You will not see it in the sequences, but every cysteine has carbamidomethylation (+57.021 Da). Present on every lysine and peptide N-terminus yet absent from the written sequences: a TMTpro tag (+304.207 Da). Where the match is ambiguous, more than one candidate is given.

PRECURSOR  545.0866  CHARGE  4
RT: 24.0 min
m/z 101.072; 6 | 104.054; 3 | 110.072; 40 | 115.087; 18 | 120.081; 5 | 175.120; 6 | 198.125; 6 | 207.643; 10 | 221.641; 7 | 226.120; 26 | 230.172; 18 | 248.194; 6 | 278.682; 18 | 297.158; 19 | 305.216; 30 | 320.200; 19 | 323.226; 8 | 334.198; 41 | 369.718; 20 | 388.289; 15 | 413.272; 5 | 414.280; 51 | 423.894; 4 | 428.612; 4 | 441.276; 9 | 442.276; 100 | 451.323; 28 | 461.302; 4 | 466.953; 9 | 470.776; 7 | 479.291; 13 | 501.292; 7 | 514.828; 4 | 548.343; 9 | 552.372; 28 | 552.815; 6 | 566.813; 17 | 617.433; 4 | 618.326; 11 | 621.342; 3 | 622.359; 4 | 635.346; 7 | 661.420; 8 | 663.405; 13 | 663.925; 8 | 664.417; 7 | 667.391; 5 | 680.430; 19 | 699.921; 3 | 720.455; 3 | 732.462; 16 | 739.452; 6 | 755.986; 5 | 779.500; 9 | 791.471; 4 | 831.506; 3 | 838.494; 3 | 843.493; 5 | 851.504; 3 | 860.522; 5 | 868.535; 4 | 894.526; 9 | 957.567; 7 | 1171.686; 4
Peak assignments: y1 at 451.323, y2 at 552.372, y3 at 680.430, y4 at 779.500, y5 at 894.526, y6²⁺ at 663.925, y7²⁺ at 720.455, y8²⁺ at 755.986, y10²⁺ at 868.535, b1 at 442.276, b1²⁺ at 221.641, b3 at 667.391, b3²⁺ at 334.198, b4²⁺ at 369.718, b5 at 851.504, b6³⁺ at 428.612, b7²⁺ at 699.921, b7³⁺ at 466.953, y3-NH3 at 663.405, a1 at 414.280, internal PQ-CO at 198.125, internal PQ at 226.120, internal PQA at 297.158, internal KD at 548.343, internal ALK at 617.433, internal LKD at 661.420, internal ALKD at 732.462, imm. Q at 101.072, imm. H at 110.072, tag ion at 305.216
Likeliest peptide: HPQALKDVQTK
Assignment confidence: 0.99
Close rivals: none found
Monoisotopic mass: 2176.3150 Da
Protein match: Fatty acid synthase (Fasn, P19096)
Residues: 1271-1281
Observed mass: 2176.317 Da
Order not fixed by the main ion series: P2-Q3

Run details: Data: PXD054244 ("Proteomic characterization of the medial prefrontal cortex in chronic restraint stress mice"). Source organism: Mus musculus. The sample: material: medial prefrontal cortex. Peptides were produced with trypsin as the protease. For these measurements the instrument was Orbitrap Fusion Lumos.